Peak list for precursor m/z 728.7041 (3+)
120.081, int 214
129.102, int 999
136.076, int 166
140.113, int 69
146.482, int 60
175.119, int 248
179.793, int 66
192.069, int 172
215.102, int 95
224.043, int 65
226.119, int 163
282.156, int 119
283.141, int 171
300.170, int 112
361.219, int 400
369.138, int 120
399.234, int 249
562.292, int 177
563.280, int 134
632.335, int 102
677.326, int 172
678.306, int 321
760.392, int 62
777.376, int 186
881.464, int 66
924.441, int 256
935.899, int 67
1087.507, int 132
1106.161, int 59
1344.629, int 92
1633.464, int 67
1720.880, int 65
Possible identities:
1) GNKVDVVKGEAYFVDSN[+0.9840]SVR - almost certain
Mods: deamidation on N17 | Theoretical neutral mass: 2183.0859 Da | Mass error: +2.1 ppm | Explained intensity: 53% | Backbone bonds with an ion: 10 of 19 | Source protein: Dihydrolipoyl dehydrogenase (pdhD, P21880) | Organism: Bacillus subtilis | Observed mass: 2183.090 Da
Peak identities: y1 = 175.119; y3 = 361.219; y5 = 563.280; y6 = 678.306; y7 = 777.376; y8 = 924.441; y9 = 1087.507; y12 = 1344.629; b3 = 300.170; b4 = 399.234; b3-H2O = 282.156; b3-NH3 = 283.141; int VD = 215.102; immonium F = 120.081; immonium Y = 136.076

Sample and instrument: Sample from Bacillus subtilis subsp. subtilis str. 168. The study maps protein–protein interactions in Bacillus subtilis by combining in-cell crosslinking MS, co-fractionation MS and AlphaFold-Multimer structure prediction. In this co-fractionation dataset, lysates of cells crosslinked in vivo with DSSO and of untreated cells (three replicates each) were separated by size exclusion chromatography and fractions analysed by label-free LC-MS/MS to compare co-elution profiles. Recorded for this sample: strain: 168. Digestion protease: trypsin. Instrument = Q Exactive.